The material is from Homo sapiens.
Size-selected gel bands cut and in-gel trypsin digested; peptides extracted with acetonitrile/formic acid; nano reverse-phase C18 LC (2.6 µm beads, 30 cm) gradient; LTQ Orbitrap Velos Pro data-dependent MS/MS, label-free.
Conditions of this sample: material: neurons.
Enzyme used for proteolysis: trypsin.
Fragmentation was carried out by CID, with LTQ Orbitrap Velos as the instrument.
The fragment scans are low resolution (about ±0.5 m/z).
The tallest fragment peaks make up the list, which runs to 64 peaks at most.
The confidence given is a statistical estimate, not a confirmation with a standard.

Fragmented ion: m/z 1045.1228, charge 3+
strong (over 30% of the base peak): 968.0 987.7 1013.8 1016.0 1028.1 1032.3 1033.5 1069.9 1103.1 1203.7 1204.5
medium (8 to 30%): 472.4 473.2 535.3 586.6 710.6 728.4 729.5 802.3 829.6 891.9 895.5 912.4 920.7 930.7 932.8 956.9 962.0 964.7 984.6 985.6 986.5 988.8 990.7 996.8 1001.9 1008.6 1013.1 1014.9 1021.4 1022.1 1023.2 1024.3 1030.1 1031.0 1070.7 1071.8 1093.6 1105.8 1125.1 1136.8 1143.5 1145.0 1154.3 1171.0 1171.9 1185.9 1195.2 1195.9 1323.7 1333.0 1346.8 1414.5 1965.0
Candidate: ESPDEGITTTEGEGEC[Propionamide]EQTPEELEPVEK
Conf.: 0.90
PTMs: propionamide on C16
Molecular formula: C128H201N31O58S
Bond coverage: 8 of 27
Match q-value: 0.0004
From protein: Microtubule-associated protein 1B (MAP1B, P46821)
Residues: 890-917
Species: Homo sapiens
Termini: one end was not made by the enzyme
Residues whose order the peaks leave open: E1-I7, T10-E11, G12-E13, G14-Q18, P20-E24, P25-K28
Matched peaks: 472.4 -> y4; 710.6 -> b7-18; 728.4 -> b7; 829.6 -> b8; 930.7 -> b9; 987.7 -> y17^2; 1013.8 -> b10-18; 1014.9 -> b10-18 13C; 1024.3 -> b19-18^2; 1069.9 -> y9; 1171.0 -> y10; 1171.9 -> y10 13C; 1203.7 -> y21^2; 1346.8 -> b13